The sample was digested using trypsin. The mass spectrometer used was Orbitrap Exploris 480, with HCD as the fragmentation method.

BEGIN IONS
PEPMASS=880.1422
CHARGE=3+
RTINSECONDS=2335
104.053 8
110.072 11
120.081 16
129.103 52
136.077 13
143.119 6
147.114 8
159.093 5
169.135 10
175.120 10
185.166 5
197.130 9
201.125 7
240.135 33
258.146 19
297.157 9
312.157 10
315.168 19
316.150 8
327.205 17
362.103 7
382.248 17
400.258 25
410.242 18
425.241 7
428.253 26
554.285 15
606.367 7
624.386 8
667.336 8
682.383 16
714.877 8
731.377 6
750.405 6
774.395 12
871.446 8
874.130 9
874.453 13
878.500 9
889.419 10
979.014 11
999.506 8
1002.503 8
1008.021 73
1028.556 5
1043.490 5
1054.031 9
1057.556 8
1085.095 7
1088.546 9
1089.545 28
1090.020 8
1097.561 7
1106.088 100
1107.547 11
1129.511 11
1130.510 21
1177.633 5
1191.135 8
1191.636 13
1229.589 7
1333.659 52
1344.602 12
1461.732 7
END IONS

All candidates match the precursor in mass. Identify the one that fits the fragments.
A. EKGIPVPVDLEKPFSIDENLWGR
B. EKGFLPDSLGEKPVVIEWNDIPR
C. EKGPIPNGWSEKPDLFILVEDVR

EKGIPVPVDLEKPFSIDENLWGR, option A. Ion matches (b and y): 15 for A, 4 for B and 5 for C.

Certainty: secure
Peak labels: 1106.088 [y(19) 2+], 1008.021 [y(17) 2+], 1333.659 [y(11)], 240.135 [b(2)-H2O], 1089.545 [y(9)], 428.253 [b(4)], 400.258 [a(4)], 258.146 [b(2)], 315.168 [b(3)], 410.242 [b(4)-H2O], 120.081 [Imm-F], 682.383 [int PVDLEK], 554.285 [int PVDLE], 1191.636 [y(21) 2+ isotope], 874.453 [parent-NH3 3+], 774.395 [y(6)], 169.135 [int PV-CO], 175.120 [y(1)], 312.157 [int PVD], 889.419 [y(7)], 197.130 [int PV], 297.157 [b(3)-H2O], 874.130 [parent-H2O 3+], 667.336 [y(11) 2+], 316.150 [int SID], 1057.556 [y(18) 2+], 1191.135 [y(21) 2+], 999.506 [y(17)-NH3 2+], 1002.503 [y(8)], 1097.561 [y(19)-NH3 2+], 606.367 [b(6)-H2O], 425.241 [int PVDL], 201.125 [int SI], 731.377 [y(12) 2+], 159.093 [Imm-W]